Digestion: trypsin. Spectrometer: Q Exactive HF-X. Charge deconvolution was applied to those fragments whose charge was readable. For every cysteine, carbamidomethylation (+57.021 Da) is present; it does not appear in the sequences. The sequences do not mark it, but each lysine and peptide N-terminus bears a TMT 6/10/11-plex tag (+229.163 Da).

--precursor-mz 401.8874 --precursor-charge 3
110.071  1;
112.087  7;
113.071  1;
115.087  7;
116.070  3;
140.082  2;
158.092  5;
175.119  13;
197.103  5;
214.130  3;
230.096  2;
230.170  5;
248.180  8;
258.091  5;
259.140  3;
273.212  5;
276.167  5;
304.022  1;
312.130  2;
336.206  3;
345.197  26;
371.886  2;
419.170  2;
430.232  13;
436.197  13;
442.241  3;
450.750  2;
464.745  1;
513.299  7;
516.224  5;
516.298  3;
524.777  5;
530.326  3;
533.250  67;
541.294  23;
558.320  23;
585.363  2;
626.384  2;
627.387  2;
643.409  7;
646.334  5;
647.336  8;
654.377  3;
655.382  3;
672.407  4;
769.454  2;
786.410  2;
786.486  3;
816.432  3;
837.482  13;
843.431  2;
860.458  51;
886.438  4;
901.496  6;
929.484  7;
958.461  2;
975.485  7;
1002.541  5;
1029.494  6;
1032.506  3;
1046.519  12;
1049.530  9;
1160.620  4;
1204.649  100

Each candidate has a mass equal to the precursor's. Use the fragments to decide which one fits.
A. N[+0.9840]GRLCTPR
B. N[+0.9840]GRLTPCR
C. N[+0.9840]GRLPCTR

Candidate C, N[+0.9840]GRLPCTR.

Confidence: 99%
Peak assignments: 112.087 imm. R-NH3 | 158.092 y1-NH3 | 175.119 y1 | 230.170 whole tag | 259.140 y2-NH3 | 276.167 y2 | 336.206 b4++ | 345.197 b1 | 419.170 y3-NH3 | 430.232 y7++ | 436.197 y3 | 464.745 b6++ | 516.224 y4-NH3 | 530.326 a3 | 533.250 y4 | 541.294 b3-NH3 | 558.320 b3 | 646.334 y5 | 654.377 b4-NH3